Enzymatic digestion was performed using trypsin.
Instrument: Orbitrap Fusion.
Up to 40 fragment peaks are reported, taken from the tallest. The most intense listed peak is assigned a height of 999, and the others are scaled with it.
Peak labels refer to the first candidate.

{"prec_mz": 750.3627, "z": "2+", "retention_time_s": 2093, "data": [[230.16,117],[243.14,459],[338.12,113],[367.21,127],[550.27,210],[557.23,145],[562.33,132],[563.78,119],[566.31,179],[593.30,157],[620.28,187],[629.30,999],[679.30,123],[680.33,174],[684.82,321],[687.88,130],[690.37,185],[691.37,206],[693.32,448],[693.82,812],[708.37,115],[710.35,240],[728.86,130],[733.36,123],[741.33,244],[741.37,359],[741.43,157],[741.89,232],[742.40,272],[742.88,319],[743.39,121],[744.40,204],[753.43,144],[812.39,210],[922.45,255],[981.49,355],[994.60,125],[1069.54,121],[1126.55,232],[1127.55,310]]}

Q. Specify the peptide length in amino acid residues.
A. Residues: 12.

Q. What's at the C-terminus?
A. K, lysine.

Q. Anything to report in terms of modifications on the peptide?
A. Modifications to report: none.

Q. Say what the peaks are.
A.
y5: 680.33
y7 +EI: 922.45
y8 +F: 1069.54
y9 +G: 1126.55
y9++: 563.78
y10++ +M: 629.30
y11++ +E: 693.82
b2 +IE: 243.14
y10-H2O++: 620.28
y11-H2O++: 684.82
precursor-H2O++: 741.37
y9 13C: 1127.55

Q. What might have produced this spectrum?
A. IEMGFEIDRFDK
Confidence in the match: almost certain

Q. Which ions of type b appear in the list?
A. b2.

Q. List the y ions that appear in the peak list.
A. y5, y7, y8, y9, y10 and y11.